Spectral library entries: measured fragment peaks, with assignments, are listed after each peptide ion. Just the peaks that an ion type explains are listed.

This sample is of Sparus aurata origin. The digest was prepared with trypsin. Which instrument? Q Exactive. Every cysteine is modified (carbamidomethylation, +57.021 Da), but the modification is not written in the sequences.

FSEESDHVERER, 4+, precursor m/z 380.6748
-----
110.0717 -> I=146 <immonium H>
112.0872 -> I=22 <immonium R-NH3>
120.0811 -> I=1000 <immonium F>
175.1190 -> I=99 <y1+>
189.0871 -> I=185 <internal SE-CO>
199.0713 -> I=27 <internal SE-H2O>
207.1128 -> I=54 <a2+>
217.0820 -> I=76 <internal SE>
235.1079 -> I=14 <b2+>
275.8156 -> I=23 <y6+++>
286.1507 -> I=11 <y2-H2O+>
295.1561 -> I=13 <y4++>
304.1617 -> I=27 <y2+>
340.1246 -> I=13 <internal SDH>
343.1689 -> I=18 <y8+++>
344.6903 -> I=41 <y5++>
404.7064 -> I=40 <y6-NH3++>
413.2199 -> I=278 <y6++>
460.2631 -> I=20 <y3+>
470.7339 -> I=41 <y7++>
505.2447 -> I=23 <y8-H2O++>
514.2497 -> I=162 <y8++>
569.7656 -> I=92 <y9-H2O++>
572.2790 -> I=38 <y4-NH3+>
578.7708 -> I=194 <y9++>
589.3024 -> I=11 <y4+>
634.2880 -> I=35 <y10-H2O++>
643.2921 -> I=47 <y10++>
671.3467 -> I=34 <y5-NH3+>
-----
Estimated probability: 99%